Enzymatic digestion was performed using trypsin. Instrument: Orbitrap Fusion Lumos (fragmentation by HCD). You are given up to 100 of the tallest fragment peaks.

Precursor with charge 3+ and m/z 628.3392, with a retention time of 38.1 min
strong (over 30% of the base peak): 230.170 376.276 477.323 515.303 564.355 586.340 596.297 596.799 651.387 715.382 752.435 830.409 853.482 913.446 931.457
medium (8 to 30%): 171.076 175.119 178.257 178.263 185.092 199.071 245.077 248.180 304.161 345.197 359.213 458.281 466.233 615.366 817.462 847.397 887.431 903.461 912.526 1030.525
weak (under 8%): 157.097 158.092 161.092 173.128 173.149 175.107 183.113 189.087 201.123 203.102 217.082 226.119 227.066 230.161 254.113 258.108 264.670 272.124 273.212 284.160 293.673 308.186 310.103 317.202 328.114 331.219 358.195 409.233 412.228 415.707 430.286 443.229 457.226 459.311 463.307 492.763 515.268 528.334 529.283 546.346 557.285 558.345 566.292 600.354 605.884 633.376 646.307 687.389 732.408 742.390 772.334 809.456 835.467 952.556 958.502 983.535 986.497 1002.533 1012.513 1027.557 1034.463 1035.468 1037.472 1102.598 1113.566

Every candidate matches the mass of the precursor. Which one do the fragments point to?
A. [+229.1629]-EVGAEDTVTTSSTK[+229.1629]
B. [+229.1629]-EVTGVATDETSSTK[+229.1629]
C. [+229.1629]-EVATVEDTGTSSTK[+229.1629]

[+229.1629]-EVGAEDTVTTSSTK[+229.1629], candidate A. Matched ions (b and y): 15 for A, 8 for B and 8 for C.

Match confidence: 0.99
Marked peaks: 376.276 is y1 | 477.323 is y2 | 564.355 is y3 | 651.387 is y4 | 752.435 is y5 | 853.482 is y6 | 952.556 is y7 | 359.213 is b1 | 458.281 is b2 | 515.303 is b3 | 586.340 is b4 | 715.382 is b5 | 830.409 is b6 | 931.457 is b7 | 1030.525 is b8 | 459.311 is y2-H2O | 230.161 is y2-H2O^2+ | 546.346 is y3-H2O | 633.376 is y4-H2O | 835.467 is y6-H2O | 913.446 is b7-H2O | 1012.513 is b8-H2O | 1113.566 is b9-H2O | 331.219 is a1 | 430.286 is a2 | 558.345 is a4 | 687.389 is a5 | 903.461 is a7 | 1002.533 is a8 | 157.097 is int VG | 161.092 is int TS-CO | 171.076 is int TS-H2O | 173.128 is int TV-CO | 175.107 is int TT-CO | 183.113 is int TV-H2O | 185.092 is int TT-H2O | 189.087 is int TS | 199.071 is int DT-H2O | 201.123 is int TV | 203.102 is int TT | 217.082 is int DT | 227.066 is int ED-H2O | 245.077 is int ED | 258.108 is int GAE | 230.170 is tag ion